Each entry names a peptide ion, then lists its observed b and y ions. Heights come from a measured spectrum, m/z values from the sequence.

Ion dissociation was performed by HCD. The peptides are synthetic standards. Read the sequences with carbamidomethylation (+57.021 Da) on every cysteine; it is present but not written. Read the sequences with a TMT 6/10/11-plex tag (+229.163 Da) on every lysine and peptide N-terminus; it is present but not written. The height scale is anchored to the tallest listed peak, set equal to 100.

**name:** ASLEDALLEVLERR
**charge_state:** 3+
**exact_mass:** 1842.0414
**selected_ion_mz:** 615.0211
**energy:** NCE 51
mass | Abundance [%] | label
--- | --- | ---
929.514 | 5 | b7
816.430 | 23 | b6
801.458 | 1 | y6
745.393 | 100 | b5
672.415 | 2 | y5
630.366 | 26 | b4
573.347 | 3 | y4
549.835 | 1 | y9++
501.323 | 34 | b3
460.263 | 2 | y3
457.775 | 2 | y7++
401.233 | 2 | y6++
388.239 | 45 | b2
336.711 | 5 | y5++
331.220 | 6 | y2
301.207 | 26 | b1
287.177 | 2 | y4++
175.119 | 77 | y1
166.114 | 18 | y2++

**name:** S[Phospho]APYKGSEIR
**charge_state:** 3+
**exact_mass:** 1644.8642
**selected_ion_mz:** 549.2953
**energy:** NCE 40
mass | Abundance [%] | label
--- | --- | ---
1178.673 | 2 | y8
736.384 | 2 | b9++
679.841 | 10 | b8++
625.359 | 21 | y9++
615.320 | 1 | b7++
589.840 | 33 | y8++
571.804 | 3 | b6++
565.258 | 1 | b3
561.299 | 8 | y5
543.293 | 15 | b5++
541.314 | 3 | y7++
504.278 | 2 | y4
468.206 | 3 | b2
459.782 | 4 | y6++
417.246 | 2 | y3
397.169 | 13 | b1
288.203 | 100 | y2
175.119 | 60 | y1

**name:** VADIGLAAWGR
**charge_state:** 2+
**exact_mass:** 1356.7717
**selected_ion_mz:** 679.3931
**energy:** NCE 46
mass | Abundance [%] | label
--- | --- | ---
1029.548 | 8 | y10
958.510 | 5 | y9
940.567 | 4 | b8
869.529 | 16 | b7
843.484 | 53 | y8
798.492 | 33 | b6
730.399 | 11 | y7
685.408 | 91 | b5
673.378 | 3 | y6
628.387 | 18 | b4
560.294 | 9 | y5
515.303 | 100 | b3
489.257 | 10 | y4
418.220 | 12 | y3
400.276 | 16 | b2
329.239 | 38 | b1
232.140 | 16 | y2
175.119 | 50 | y1

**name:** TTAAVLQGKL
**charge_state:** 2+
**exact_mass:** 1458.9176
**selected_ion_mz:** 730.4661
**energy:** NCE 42
mass | Abundance [%] | label
--- | --- | ---
1129.714 | 6 | y9
1028.667 | 6 | y8
971.572 | 4 | b8
957.629 | 7 | y7
914.551 | 11 | b7
886.592 | 12 | y6
787.524 | 32 | y5
786.492 | 25 | b6
674.440 | 47 | y4
673.408 | 63 | b5
664.919 | 6 | b9++
574.340 | 100 | b4
546.381 | 43 | y3
503.303 | 58 | b3
489.360 | 15 | y2
432.266 | 39 | b2
331.218 | 44 | b1